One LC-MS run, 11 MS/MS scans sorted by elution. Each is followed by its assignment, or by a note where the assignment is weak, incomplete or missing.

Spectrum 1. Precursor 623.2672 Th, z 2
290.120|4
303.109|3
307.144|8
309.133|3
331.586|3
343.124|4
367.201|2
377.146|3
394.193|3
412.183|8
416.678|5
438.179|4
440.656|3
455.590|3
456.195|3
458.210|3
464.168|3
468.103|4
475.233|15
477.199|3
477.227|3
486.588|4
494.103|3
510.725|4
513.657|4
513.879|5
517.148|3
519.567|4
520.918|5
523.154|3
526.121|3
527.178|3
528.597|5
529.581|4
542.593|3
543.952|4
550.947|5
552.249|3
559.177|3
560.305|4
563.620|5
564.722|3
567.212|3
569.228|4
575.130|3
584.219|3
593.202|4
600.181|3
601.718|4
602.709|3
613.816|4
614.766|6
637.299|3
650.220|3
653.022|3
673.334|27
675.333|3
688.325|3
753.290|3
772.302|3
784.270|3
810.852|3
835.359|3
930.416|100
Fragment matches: y2 +C[+57.0215]K (307.144); y4 +PA (475.233); y6 +PT (673.334); y8 +PC[+57.0215] (930.416); y2-NH3 (290.120); y4-NH3 (458.210); b7-H2O (753.290)
Likeliest peptide: EGEPC[+57.0215]PTPAC[+57.0215]K
Confidence: probable
Modifications: carbamidomethylation on C5 and carbamidomethylation on C10
Molecular formula: C50H80N14O19S2
Bond coverage: 4 of 10
Protein: Formamidopyrimidine-DNA glycosylase (mutM, B8GVY4)

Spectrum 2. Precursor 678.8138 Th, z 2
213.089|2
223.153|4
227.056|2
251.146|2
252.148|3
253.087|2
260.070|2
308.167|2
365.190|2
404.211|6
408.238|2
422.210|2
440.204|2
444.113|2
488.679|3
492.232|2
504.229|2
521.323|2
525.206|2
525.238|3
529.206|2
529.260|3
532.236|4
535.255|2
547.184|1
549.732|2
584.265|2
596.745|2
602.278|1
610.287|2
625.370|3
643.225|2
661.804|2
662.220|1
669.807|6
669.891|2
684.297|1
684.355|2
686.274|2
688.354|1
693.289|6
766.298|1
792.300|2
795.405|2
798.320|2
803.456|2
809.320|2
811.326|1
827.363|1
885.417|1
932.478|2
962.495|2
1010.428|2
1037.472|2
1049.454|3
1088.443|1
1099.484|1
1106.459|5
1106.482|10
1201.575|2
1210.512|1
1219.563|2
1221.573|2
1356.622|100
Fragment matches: y4 (404.211); y6 +C[+57.0215]E (693.289); y10 (1049.454); y10++ (525.238); y11 +G (1106.482); y12 +L (1219.563); y12++ (610.287); b2 +HL (251.146); b3 +G (308.167); b4 +G (365.190); b10 (1010.428); b12 +AE (1210.512); y12-H2O (1201.575); b11-H2O++ (532.236); b12-H2O++ (596.745); a2 (223.153); precursor-H2O++ (669.807); precursor (1356.622)
Likeliest peptide: HLGGAIDC[+57.0215]EGAEK
Confidence: confident
Modifications: carbamidomethylation on C8
Molecular formula: C55H89N17O21S
Bond coverage: 8 of 12
Protein: Biotin carboxylase (CCNA_03320, A0A0H3CBA7)

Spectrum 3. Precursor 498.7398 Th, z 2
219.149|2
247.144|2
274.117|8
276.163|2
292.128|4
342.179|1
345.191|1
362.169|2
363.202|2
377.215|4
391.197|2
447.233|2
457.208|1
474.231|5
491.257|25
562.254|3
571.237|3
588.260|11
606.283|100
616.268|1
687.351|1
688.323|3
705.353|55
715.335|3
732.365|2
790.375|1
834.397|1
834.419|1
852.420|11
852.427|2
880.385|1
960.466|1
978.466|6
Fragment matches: y2 +TR (276.163); y3 +T (377.215); y4 +N (491.257); y5 +D (606.283); y6 +V (705.353); y7 +F (852.420); b3 +GSF (292.128); b4 +V (391.197); y4-NH3 (474.231); y6-NH3 (688.323); b3-H2O (274.117); a4 (363.202); int. FV-CO (219.149); int. FV (247.144); int. FVD (362.169)
Likeliest peptide: GSFVDNTTR
Confidence: confident
Modifications: none
Molecular formula: C41H65N13O16
Bond coverage: 6 of 8
Protein: Enoyl-[acyl-carrier-protein] reductase [NADH] (fabI, A0A0H3CEH0)

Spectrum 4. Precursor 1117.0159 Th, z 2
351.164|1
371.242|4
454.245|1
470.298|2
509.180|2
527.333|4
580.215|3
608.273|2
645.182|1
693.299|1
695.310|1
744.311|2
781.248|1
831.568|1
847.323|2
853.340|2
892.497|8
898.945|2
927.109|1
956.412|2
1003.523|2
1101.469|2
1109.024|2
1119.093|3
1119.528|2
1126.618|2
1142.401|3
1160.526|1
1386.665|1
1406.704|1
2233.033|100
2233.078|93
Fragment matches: y3 +PVR (371.242); y5 +GV (527.333); y8 +HLD (892.497); b5 (509.180); b6 +A (580.215); b7 +L (693.299); b8 +C[+57.0215] (853.340); precursor (2233.033)
Likeliest peptide: YGC[+57.0215]GAALC[+57.0215]GAC[+57.0215]TVHLDGVPVR
Confidence: probable
Modifications: carbamidomethylation on C3, carbamidomethylation on C8 and carbamidomethylation on C11
Molecular formula: C93H149N29O29S3
Bond coverage: 7 of 20
Protein: Membrane-bound aldehyde dehydrogenase iron-sulfur protein (CCNA_02353, A0A0H3CAF9)

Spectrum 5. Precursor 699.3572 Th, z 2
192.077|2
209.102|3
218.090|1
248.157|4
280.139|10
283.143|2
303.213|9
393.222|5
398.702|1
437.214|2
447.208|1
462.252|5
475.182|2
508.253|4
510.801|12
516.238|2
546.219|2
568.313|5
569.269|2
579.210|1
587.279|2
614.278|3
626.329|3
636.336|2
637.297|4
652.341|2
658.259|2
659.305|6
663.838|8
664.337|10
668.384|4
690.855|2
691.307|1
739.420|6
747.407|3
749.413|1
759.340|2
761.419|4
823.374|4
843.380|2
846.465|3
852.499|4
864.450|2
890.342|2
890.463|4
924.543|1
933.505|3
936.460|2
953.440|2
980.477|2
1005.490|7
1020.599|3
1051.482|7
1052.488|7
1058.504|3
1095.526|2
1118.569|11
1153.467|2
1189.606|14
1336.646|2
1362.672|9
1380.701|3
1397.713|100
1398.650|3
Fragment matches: y2 +TK (248.157); y4 +DV (462.252); y6 +WI (761.419); y7 +E (890.463); y8 +D (1005.490); y9 +L (1118.569); y10 +A (1189.606); y11++ +H (663.838); b2 +AH (209.102); b3 +A (280.139); b4 +L (393.222); b5 +D (508.253); b6 +E (637.297); b7 +W (823.374); b8 +I (936.460); b9 +D (1051.482); y7-NH3++ (437.214); precursor (1397.713); y11++ isotope (664.337); b9 isotope (1052.488)
Likeliest peptide: AHALDEWIDVTK
Confidence: confident
Modifications: none
Molecular formula: C63H96N16O20
Bond coverage: 10 of 11
Protein: Aminoacyl-histidine dipeptidase (CCNA_03127, A0A0H3CE08)

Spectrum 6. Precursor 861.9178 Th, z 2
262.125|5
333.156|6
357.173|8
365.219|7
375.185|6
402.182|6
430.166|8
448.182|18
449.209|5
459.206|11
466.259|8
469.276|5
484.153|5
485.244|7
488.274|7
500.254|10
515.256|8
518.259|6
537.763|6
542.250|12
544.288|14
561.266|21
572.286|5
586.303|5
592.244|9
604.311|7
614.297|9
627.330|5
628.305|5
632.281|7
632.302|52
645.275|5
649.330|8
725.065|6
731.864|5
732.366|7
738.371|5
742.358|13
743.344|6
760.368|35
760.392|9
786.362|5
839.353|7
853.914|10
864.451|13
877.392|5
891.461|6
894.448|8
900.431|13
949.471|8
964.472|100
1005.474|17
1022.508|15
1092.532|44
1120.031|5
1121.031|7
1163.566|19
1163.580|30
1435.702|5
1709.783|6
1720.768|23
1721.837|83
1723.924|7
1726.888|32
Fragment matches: y3 +FAK (365.219); y4 +T (466.259); y9 (894.448); y10 +Q (1022.508); b4 (459.206); b5 +I (572.286); b8 +EQA (900.431); y10-NH3 (1005.474)
Likeliest peptide: TIEDIEQAGGGWTFAK
Confidence: probable
Modifications: none
Molecular formula: C77H115N19O26
Bond coverage: 7 of 15
Protein: NAD-specific glutamate dehydrogenase GdhZ (gdhZ, A0A0H3C571)
Probably mixed in: GGFADLAQPESAEIYR (2+), giving b4 (333.156); b5 (448.182); b6 (561.266); b7 (632.302); b8 (760.368); y8 (964.472); y9 (1092.532); y10 (1163.566)

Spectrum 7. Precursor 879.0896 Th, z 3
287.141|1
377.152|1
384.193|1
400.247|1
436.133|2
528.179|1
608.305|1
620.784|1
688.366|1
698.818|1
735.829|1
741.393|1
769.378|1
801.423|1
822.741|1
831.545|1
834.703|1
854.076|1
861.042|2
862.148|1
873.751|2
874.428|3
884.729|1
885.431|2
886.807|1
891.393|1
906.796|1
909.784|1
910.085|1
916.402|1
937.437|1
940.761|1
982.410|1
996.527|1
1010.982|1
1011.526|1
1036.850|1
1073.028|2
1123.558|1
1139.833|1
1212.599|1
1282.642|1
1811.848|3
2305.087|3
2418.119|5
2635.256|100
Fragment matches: y20 (2305.087); b11++ (620.784); b17++ (937.437); b21 (2418.119); precursor (2635.256)
Likeliest peptide: SKDYSEIAQAFRPGHADYAYFAK
Confidence: possible
Next best: QAGVAAERLDSNISM[+15.9949]DERSDIWR (unlikely)

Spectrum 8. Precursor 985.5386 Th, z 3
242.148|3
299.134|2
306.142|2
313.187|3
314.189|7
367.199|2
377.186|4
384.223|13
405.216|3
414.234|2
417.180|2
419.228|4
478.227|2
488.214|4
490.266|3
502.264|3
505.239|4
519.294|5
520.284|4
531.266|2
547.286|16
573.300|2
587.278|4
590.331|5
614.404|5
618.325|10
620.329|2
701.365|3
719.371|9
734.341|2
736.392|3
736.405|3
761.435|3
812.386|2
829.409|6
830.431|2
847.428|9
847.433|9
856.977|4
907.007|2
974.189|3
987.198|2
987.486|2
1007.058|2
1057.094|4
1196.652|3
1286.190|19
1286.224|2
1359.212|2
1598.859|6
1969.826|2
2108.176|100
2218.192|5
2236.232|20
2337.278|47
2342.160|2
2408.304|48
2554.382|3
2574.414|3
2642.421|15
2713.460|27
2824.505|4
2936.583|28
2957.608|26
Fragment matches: y5 (614.404); y14 (1598.859); y19 (2108.176); y20 +Q (2236.232); y21 +T (2337.278); y22 +A (2408.304); y23++ +Y (1286.190); y24 +A (2642.421); y25 +A (2713.460); b2 +LQ (242.148); b3 +A (313.187); b4 +A (384.223); b5 +Y (547.286); b6 +A (618.325); b7 +T (719.371); b8 +Q (847.433); y20-H2O (2218.192); y23-NH3 (2554.382); y26-NH3 (2824.505); b4-NH3 (367.199); b7-H2O (701.365); b8-H2O (829.409); a5 (519.294); a6 (590.331)
Likeliest peptide: LQAAYATQPVTVLPISVDRDSDLNLVR
Confidence: probable
Modifications: none
Molecular formula: C130H216N36O42
Bond coverage: 9 of 26
Protein: Thiol:disulfide interchange protein tlpA (CCNA_02293, A0A0H3CAB2)

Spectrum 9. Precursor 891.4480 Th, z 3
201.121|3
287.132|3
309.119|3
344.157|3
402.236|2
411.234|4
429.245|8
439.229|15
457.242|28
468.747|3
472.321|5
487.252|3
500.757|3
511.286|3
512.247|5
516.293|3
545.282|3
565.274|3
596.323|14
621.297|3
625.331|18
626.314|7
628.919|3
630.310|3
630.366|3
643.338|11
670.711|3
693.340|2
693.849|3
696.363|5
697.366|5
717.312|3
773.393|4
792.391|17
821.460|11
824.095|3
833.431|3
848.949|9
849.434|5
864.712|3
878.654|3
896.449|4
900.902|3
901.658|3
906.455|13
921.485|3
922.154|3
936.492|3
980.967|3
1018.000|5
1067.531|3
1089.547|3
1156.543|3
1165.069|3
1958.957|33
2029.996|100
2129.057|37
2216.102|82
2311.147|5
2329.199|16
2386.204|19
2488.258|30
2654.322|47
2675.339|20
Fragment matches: y4 (472.321); y7 +PDH (821.460); y7++ (411.234); y8 +D (936.492); y8++ (468.747); y12++ (693.340); y14++ +PT (792.391); y15++ +L (848.949); y16++ +D (906.455); y17 +F (1958.957); y18 +A (2029.996); y19 +V (2129.057); y20 +S (2216.102); y21 +L (2329.199); y22 +G (2386.204); b3 +GQT (287.132); b4 +G (344.157); b5 +L (457.242); b7 +SV (643.338); b11 (1089.547); y7-H2O++ (402.236); y21-H2O (2311.147); b5-H2O (439.229); b7-H2O (625.331); b7-NH3 (626.314); b8-H2O (696.363); a5 (429.245); int. LS (201.121)
Likeliest peptide: GQTGLSVAFDLPTQTGYDPDHILAR
Confidence: confident
Modifications: none
Molecular formula: C118H182N32O39
Bond coverage: 13 of 24
Protein: Methylmalonyl-CoA mutase MeaA-like protein (CCNA_03177, A0A0H3CCK3)

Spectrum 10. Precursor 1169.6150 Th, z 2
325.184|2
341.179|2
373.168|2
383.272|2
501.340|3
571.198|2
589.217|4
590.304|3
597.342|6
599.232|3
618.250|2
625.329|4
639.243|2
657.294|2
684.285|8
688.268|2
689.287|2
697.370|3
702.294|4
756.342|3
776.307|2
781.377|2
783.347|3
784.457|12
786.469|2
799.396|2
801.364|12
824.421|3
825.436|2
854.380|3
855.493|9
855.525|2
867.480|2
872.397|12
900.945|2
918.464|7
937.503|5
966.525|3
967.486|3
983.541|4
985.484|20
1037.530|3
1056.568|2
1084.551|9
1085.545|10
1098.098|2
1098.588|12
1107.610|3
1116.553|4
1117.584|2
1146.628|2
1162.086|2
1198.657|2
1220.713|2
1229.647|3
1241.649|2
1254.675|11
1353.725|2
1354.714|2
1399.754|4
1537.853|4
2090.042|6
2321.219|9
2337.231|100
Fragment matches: y5 (501.340); y8 +PDA (784.457); y9 +A (855.493); y10 +Q (983.541); y11 +D (1098.588); y13 +GV (1254.675); y14 +V (1353.725); y16 +AL (1537.853); b4 (373.168); b7 +EDA (688.268); b8 +I (801.364); b9 +A (872.397); b10 +L (985.484); b11 +V (1084.551); y10-NH3 (966.525); b6-H2O (599.232); b8-H2O (783.347); b9-H2O (854.380); b10-H2O (967.486)
Likeliest peptide: VSADEDAIALVGVDQAPDAGLLAK
Confidence: probable
Modifications: none
Molecular formula: C101H168N26O37
Bond coverage: 11 of 23
Protein: D-3-phosphoglycerate dehydrogenase (CCNA_03322, A0A0H3CCT7)
Probably mixed in: AAPTANVAQIAVLAQGQAANGLMR (2+), giving b4 (341.179); y5 (590.304); b7 (625.329); b9 (824.421); b10 (937.503); b12 (1107.610); y11 (1116.553); y12 (1229.647); y14 (1399.754)

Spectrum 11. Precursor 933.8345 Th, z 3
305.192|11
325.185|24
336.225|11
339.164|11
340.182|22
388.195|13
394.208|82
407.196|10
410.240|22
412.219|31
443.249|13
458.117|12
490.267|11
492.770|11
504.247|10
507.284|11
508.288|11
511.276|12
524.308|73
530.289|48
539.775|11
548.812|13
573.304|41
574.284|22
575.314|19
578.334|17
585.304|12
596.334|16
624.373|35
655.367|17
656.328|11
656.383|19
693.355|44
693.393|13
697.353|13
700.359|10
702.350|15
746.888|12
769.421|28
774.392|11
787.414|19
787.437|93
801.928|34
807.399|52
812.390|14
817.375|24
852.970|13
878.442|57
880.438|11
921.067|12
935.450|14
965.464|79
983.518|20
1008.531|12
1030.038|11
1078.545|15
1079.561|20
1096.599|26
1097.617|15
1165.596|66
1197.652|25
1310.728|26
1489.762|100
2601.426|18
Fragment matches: y6 (530.289); y7 +Y (693.355); y8 +N (807.399); y9 +A (878.442); y10 +S (965.464); y11 +I (1078.545); y11++ (539.775); y12 +S (1165.596); y15 +PQV (1489.762); y16++ +L (801.928); b6 (624.373); b7 +Y (787.437); b11 (1197.652); b12 +L (1310.728); y12-H2O++ (574.284); y21-H2O++ (1079.561); b7-H2O (769.421); int. PQV (325.185); int. PIAQ (410.240); int. PQVS (412.219); int. PEIAL (524.308); int. PIAQY (573.304)
Likeliest peptide: TLPIAQYPEIALPQVSISANYPGASAK
Confidence: probable
Modifications: none
Molecular formula: C128H203N31O39
Bond coverage: 11 of 26
Protein: Efflux pump membrane transporter (acrB2, A0A0H3C4R5)

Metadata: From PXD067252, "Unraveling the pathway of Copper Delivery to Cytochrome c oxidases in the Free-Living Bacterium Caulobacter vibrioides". The origin of the sample is Caulobacter vibrioides NA1000. Recorded for this sample: strain: NA1000; material: whole cells. Peptides were produced with trypsin as the protease. The measurements were made on timsTOF Pro.